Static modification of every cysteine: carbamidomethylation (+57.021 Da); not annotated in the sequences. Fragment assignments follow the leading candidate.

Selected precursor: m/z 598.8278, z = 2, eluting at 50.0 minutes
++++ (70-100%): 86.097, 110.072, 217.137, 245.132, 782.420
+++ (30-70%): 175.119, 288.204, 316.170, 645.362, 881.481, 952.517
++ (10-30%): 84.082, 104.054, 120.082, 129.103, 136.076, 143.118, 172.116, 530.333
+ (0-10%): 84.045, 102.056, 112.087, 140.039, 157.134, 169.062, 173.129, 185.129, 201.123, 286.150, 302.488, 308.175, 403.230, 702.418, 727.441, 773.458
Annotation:
* 175.119 = y1 +R
* 288.204 = y2 +I
* 530.333 = y4 +LE
* 645.362 = y5 +D
* 782.420 = y6 +H
* 881.481 = y7 +V
* 952.517 = y8 +A
* 245.132 = b2 +ML
* 316.170 = b3 +A
* 217.137 = a2
* 157.134 = internal-LA-CO
* 185.129 = internal-LA
* 308.175 = internal-AVH
* 84.045 = E-H2O immonium
* 86.097 = L/I immonium
* 102.056 = E immonium
* 104.054 = M immonium
* 110.072 = H immonium
* 112.087 = R-NH3 immonium
ID: MLAVHDLEIR, 99%
Molecular formula: C52H89N15O15S | Mass error: +2.3 ppm | Intensity explained: 83% | Backbone bonds with an ion: 7 of 9 | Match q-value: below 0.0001 | Neutral mass: 1195.641 Da | Order not shown by the fragments: M1-L2, L7-E8

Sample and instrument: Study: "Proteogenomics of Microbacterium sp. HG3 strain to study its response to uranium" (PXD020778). The sample was obtained from Microbacterium sp. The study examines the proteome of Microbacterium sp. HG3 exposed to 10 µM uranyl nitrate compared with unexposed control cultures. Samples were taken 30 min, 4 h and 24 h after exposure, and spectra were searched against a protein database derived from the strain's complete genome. The sample: strain: HG3. Proteins were subjected to digestion with trypsin. Spectrometer: Q Exactive HF.